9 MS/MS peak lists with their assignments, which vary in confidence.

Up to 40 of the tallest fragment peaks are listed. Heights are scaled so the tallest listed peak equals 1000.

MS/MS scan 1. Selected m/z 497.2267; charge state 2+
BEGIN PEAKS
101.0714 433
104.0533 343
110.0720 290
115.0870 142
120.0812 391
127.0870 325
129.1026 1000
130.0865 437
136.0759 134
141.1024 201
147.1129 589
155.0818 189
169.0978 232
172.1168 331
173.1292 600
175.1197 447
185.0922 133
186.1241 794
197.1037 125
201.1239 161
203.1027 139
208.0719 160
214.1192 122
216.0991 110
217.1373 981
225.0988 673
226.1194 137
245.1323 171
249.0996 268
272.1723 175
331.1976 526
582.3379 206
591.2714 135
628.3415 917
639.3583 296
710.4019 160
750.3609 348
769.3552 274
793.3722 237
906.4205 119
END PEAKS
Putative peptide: SHMENTFK
Estimated probability: 90%
Alternatives: -
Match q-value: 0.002; Order taken from the database: M3-F7
Fragment assignments: 104.05 [imm(M)], 110.07 [imm(H)], 120.08 [imm(F)], 129.10 [y(1)-H2O], 130.09 [y(1)-NH3], 147.11 [y(1)], 197.10 [a(2)], 225.10 [b(2)], 769.36 [y(6)], 906.42 [y(7)]

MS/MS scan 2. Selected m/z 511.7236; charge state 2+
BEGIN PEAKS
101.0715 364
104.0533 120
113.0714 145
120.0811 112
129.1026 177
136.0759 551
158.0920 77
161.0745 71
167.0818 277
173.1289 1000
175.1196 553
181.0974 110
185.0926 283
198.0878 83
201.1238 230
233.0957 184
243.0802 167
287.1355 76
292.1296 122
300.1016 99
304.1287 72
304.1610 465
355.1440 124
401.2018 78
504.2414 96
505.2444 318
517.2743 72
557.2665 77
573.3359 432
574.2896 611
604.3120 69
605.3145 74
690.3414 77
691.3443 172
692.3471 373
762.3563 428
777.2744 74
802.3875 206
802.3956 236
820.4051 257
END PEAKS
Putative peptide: EMGMGNVER
Estimated probability: 99%
Alternatives: -
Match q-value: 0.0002; Order taken from the database: E1-M2, G3-M4, N6-V7
Fragment assignments: 104.05 [imm(M)], 158.09 [y(1)-NH3], 175.12 [y(1)], 233.10 [a(2)], 243.08 [b(2)-H2O], 287.14 [y(2)-NH3], 300.10 [b(3)-H2O], 304.16 [y(2)], 517.27 [y(4)], 557.27 [y(5)-NH3], 574.29 [y(5)], 762.36 [y(7)]

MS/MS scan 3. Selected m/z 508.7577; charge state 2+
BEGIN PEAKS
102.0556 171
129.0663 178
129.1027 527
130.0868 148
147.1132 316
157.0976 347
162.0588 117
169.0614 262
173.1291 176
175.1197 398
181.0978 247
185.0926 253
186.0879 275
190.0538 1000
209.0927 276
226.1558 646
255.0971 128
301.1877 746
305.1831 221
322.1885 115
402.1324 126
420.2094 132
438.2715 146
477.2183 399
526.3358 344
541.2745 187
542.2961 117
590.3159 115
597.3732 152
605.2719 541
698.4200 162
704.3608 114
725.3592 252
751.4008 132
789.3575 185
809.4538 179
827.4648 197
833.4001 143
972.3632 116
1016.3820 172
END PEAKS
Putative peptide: [+42.0106]-M[+15.9949]ETAPKPGK
Estimated probability: 99%
Alternatives: -
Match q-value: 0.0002; Order taken from the database: P5-K6, P7-G8
Fragment assignments: 102.06 [imm(E)], 129.10 [y(1)-H2O], 130.09 [y(1)-NH3], 147.11 [y(1)], 162.06 [a(1)], 190.05 [b(1)], 255.10 [b(2)-CH4SO], 301.19 [y(3)], 402.13 [b(3)-H2O], 526.34 [y(5)], 597.37 [y(6)], 698.42 [y(7)], 809.45 [y(8)-H2O], 827.46 [y(8)]

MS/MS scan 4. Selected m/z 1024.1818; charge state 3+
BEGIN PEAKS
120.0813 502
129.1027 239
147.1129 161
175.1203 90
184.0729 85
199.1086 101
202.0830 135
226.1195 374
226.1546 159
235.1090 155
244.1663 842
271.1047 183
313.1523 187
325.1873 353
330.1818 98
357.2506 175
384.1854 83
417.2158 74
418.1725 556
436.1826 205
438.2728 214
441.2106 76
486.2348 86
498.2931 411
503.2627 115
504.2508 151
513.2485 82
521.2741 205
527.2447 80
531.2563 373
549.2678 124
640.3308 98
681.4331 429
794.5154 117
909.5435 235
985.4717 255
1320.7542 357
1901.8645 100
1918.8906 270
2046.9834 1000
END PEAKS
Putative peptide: FSNSIPQSQTGNSETATPTNVDLPQVIPK
Estimated probability: 90%
Alternatives: -
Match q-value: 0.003; Order taken from the database: F1-S2, N3-S4, P6-T17, P18-V21, P24-V26
Fragment assignments: 120.08 [imm(F)], 129.10 [y(1)-H2O], 147.11 [y(1)], 184.07 [int SN-H2O], 199.11 [int TP], 202.08 [int SN], 226.12 [int PQ], 226.15 [y(2)-H2O], 235.11 [b(2)], 244.17 [y(2)], 313.15 [int PQS], 325.19 [int PQV], 357.25 [y(3)], 418.17 [b(4)-H2O], 436.18 [b(4)], 438.27 [int LPQV], 441.21 [int PQSQ], 521.27 [a(5)], 527.24 [int PTNVD], 531.26 [b(5)-H2O], 549.27 [b(5)], 640.33 [int PTNVDL], 681.43 [y(6)], 794.52 [y(7)], 909.54 [y(8)], 1320.75 [y(12)]

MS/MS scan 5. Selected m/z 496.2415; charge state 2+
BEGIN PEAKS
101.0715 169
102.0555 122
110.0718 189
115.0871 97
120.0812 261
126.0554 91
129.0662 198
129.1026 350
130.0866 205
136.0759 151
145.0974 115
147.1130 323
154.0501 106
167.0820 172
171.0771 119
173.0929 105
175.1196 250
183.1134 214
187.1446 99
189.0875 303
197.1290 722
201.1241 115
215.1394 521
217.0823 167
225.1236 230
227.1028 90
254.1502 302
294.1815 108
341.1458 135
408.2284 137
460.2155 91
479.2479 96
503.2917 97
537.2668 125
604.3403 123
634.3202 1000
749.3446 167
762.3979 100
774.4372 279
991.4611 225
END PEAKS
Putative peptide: EIDPENFK
Estimated probability: 98%
Alternatives: -
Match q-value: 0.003; Order taken from the database: E1-I2
Fragment assignments: 102.06 [a(1)], 120.08 [imm(F)], 129.10 [y(1)-H2O], 130.09 [y(1)-NH3], 147.11 [y(1)], 215.14 [a(2)], 225.12 [b(2)-H2O], 294.18 [y(2)], 341.15 [int PEN], 408.23 [y(3)], 537.27 [y(4)], 634.32 [y(5)], 749.34 [y(6)]

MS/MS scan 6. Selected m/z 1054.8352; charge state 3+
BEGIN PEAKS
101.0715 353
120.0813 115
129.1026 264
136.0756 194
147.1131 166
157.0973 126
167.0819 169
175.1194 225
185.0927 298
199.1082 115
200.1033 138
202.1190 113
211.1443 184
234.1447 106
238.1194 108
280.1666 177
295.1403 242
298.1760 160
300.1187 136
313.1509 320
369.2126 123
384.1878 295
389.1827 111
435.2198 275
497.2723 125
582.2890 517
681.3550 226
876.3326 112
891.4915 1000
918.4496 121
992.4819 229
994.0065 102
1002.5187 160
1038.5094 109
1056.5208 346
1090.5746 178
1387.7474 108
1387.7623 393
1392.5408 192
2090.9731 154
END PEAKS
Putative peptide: TPSTMENDSSNLDPSQAPSLAQPLVFSNSK
Estimated probability: 90%
Alternatives: -
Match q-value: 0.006; Order taken from the database: T1-P2, S3-D8, S9-D13, P14-A17, P18-L20, A21-Q22, P23-L24, S27-N28
Fragment assignments: 101.07 [imm(Q)], 120.08 [imm(F)], 129.10 [y(1)-H2O], 147.11 [y(1)], 157.10 [int PS-CO], 167.08 [int PS-H2O], 185.09 [int PS], 199.11 [b(2)], 200.10 [int QA], 211.14 [int PL], 234.14 [y(2)], 280.17 [int PSL-H2O], 295.14 [int PSQ-H2O], 298.18 [int PSL], 300.12 [int DPS], 313.15 [int PSQ], 369.21 [int APSL], 384.19 [int PSQA], 435.22 [y(4)], 497.27 [int PSLAQ], 582.29 [y(5)], 681.36 [y(6)], 876.33 [b(8)], 891.49 [y(8)], 1002.52 [y(9)-NH3], 1090.57 [y(10)], 1387.76 [y(13)], 1392.54 [b(13)]

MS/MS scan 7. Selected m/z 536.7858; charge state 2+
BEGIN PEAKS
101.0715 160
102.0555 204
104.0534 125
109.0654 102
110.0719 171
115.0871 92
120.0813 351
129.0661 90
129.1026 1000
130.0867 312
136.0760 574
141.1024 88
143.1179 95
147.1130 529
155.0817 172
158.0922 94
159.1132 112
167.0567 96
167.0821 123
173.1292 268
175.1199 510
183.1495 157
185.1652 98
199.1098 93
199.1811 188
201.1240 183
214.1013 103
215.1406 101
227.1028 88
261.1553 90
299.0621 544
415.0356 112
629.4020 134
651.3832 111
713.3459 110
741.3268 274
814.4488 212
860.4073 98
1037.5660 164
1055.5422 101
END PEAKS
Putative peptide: VPEWVDTVK
Estimated probability: 35%
Alternatives: -
Fragment assignments: 102.06 [imm(E)], 129.10 [y(1)-H2O], 130.09 [y(1)-NH3], 147.11 [y(1)]

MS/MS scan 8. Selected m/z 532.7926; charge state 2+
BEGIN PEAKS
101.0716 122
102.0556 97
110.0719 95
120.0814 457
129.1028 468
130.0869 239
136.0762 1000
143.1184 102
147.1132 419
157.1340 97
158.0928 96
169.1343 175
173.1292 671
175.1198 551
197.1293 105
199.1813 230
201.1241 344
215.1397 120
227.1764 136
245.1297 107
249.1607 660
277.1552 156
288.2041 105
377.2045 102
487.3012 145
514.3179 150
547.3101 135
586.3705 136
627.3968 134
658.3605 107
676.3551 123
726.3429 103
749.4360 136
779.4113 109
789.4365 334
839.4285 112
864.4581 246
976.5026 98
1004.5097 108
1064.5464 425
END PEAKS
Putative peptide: SLDYVAQLR
Estimated probability: 90%
Alternatives: -
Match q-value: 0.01; Order taken from the database: S1-L2, A6-Q7
Fragment assignments: 101.07 [imm(Q)], 136.08 [imm(Y)], 158.09 [y(1)-NH3], 173.13 [a(2)], 175.12 [y(1)], 201.12 [b(2)], 288.20 [y(2)], 487.30 [y(4)], 586.37 [y(5)], 749.44 [y(6)], 864.46 [y(7)]

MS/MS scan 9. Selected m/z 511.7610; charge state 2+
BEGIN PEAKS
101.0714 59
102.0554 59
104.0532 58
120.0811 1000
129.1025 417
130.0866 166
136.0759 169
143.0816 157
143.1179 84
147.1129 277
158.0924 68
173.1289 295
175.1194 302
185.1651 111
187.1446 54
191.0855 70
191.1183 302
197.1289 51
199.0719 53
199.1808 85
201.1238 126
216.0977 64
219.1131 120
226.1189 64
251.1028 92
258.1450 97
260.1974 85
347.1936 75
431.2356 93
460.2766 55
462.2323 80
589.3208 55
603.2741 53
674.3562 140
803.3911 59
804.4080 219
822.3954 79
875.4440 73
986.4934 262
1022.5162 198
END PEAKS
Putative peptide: VTGTIGM[+15.9949]AEK
Estimated probability: 60%
Alternatives: -
Fragment assignments: 102.06 [imm(E)], 104.05 [imm(M)], 129.10 [y(1)-H2O], 130.09 [y(1)-NH3], 147.11 [y(1)], 173.13 [a(2)], 201.12 [b(2)], 258.15 [b(3)], 347.19 [y(3)], 462.23 [y(9)(2+)], 1022.52 [p]

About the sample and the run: The sample was obtained from Homo sapiens. The protein sample was treated with trypsin for digestion. Acquisition was done on Q Exactive. Peaks come from MaxQuant's processed lists, in which most multiply charged fragments are given as 1+.